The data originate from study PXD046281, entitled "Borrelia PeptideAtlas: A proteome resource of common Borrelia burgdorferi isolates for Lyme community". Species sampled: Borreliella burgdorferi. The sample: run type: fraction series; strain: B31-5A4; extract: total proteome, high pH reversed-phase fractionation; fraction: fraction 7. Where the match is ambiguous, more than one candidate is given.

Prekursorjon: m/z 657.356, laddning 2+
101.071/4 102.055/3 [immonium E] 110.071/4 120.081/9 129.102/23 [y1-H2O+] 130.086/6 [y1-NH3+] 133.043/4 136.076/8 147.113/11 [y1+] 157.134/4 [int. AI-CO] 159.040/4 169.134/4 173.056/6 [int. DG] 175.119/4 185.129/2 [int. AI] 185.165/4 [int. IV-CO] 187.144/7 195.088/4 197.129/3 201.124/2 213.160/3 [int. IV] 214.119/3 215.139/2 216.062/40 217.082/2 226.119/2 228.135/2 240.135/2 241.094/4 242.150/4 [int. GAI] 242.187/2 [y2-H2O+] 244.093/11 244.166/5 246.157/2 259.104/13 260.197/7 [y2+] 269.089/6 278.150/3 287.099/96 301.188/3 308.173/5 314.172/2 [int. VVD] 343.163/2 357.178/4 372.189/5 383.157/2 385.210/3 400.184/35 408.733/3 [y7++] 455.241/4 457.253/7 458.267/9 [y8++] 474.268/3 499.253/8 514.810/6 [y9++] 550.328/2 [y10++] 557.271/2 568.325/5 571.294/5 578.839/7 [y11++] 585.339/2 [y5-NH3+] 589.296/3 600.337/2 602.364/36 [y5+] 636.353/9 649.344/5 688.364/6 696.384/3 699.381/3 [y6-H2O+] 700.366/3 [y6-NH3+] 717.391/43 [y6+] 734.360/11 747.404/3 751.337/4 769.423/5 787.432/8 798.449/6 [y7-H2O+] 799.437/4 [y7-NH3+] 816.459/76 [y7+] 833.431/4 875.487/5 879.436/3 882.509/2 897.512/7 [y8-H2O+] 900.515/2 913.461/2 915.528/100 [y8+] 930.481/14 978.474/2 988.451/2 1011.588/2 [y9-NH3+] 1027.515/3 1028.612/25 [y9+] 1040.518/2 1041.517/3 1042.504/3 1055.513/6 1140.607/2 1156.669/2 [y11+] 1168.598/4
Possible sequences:
1. (+42.01)-DGAIVVDGREIK | 0.99
Mods: acetylation on the N-terminus | Chemical formula: C56H96N16O20 | Share of listed intensity explained: 47% | Backbone bonds with an ion: 9 of 11